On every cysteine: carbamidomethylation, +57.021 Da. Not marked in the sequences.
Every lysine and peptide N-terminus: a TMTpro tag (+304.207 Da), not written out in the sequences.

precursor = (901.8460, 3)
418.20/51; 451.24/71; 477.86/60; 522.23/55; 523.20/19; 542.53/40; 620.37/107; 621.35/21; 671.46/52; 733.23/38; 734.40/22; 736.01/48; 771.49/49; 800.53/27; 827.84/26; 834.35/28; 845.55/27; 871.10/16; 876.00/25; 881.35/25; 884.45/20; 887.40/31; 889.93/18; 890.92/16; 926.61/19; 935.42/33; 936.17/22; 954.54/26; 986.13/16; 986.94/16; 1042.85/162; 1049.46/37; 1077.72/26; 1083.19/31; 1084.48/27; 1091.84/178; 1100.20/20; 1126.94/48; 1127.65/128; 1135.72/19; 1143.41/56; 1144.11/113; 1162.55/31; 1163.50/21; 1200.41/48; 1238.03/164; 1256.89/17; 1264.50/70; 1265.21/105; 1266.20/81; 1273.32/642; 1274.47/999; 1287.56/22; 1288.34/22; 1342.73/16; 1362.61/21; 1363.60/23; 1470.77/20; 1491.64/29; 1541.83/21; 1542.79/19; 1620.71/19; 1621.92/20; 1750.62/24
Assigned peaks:
451.24 → y(1)
522.23 → y(2)
954.54 → y(3)
477.86 → y(3)^2
671.46 → y(6)^2
1470.77 → y(7)
736.01 → y(7)^2
1541.83 → y(8)
771.49 → y(8)^2
827.84 → y(9)^2
1042.85 → y(13)^2
1100.20 → y(14)^2
1144.11 → y(15)^2
418.20 → b(1)
620.37 → b(3)
733.23 → b(4)
834.35 → b(5)
1049.46 → b(7)
1162.55 → b(8)
1362.61 → b(10)
1491.64 → b(11)
1620.71 → b(12)
1091.84 → b(14)^2
1126.94 → b(15)^2
523.20 → y(2) isotope
621.35 → b(3) isotope
734.40 → b(4) isotope
1163.50 → b(8) isotope
1542.79 → y(8) isotope
ID: ISDLTTNLAEEEEKAK
Reliability: 99%
Modifications: only the fixed ones; Molecular formula: C99[13C]21H202N22[15N]6O40; Matched intensity: 33%; Bond coverage: 14 of 15; Order not shown by the fragments: T6-N7

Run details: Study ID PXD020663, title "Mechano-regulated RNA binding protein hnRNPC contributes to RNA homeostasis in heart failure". The sample was obtained from Homo sapiens. Cleaved with trypsin. Fragmentation: CID; instrument: Orbitrap Fusion Lumos. The fragment scans are low resolution (about ±0.5 m/z).